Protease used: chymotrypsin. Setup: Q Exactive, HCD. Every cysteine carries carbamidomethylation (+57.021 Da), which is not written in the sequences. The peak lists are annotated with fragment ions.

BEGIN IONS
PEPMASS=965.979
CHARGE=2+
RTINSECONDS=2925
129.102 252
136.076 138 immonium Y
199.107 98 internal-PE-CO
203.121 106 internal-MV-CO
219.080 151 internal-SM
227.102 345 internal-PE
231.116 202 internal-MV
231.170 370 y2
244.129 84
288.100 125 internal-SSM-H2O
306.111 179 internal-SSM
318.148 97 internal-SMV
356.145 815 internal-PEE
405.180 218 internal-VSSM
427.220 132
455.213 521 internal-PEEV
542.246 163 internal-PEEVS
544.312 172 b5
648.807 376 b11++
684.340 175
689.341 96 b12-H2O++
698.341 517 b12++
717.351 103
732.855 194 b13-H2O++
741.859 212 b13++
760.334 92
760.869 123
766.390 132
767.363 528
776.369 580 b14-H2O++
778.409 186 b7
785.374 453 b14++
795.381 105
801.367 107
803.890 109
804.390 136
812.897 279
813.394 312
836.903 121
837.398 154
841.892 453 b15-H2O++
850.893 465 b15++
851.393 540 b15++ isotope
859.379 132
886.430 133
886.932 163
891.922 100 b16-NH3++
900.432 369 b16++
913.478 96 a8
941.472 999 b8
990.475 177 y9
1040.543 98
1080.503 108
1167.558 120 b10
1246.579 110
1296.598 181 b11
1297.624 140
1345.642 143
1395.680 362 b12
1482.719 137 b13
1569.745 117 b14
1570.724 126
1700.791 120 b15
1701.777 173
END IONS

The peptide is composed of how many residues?
The peptide is 17 residues long.

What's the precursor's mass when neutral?
Applying (m/z − 1.00728) × 2 yields 1929.943 Da.

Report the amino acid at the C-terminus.
Leucine or isoleucine (L/I)

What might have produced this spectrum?
KGETKSFYPEEVSSMVL
Confidence in the match: firm